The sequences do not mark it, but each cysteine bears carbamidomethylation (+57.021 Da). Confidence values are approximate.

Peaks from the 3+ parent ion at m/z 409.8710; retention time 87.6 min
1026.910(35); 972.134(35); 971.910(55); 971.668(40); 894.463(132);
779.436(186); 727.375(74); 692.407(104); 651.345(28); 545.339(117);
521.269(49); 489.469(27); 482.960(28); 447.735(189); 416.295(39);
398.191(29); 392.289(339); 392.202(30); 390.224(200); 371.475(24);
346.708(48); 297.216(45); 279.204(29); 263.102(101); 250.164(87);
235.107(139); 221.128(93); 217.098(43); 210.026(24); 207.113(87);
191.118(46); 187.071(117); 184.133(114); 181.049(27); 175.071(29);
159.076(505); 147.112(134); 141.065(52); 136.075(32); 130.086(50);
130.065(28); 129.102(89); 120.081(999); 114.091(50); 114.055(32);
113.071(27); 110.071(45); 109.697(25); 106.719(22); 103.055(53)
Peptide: DAFDSFERLK
Probability: 0.99
Calculated monoisotopic mass: 1226.5932 Da
Precursor mass error: -1.6 ppm
Explained intensity: 67%
Protein: Tetratricopeptide repeat protein 39C (TTC39C, Q8N584)
Location: 371-380
Taxon: Homo sapiens
Neutral mass: 1226.591 Da
Residues the ladder does not order: D1-A2, R8-L9
Fragment assignments: imm F at 120.081, y1-H2O at 129.102, y1-NH3 at 130.086, y1 at 147.112, a2 at 159.076, b2 at 187.071, int. SF-CO at 207.113, int. SF-H2O at 217.098, int. SF at 235.107, int. FD at 263.102, y5^2 at 346.708, y6^2 at 390.224, y3 at 416.295, y7^2 at 447.735, y8^2 at 521.269, y4 at 545.339, y5 at 692.407, y6 at 779.436, y7 at 894.463

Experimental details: The sample comes from Homo sapiens. Sample details: method: Q Exactive, LC-MS/MS. Proteolysis: trypsin. Fragmentation was done with HCD.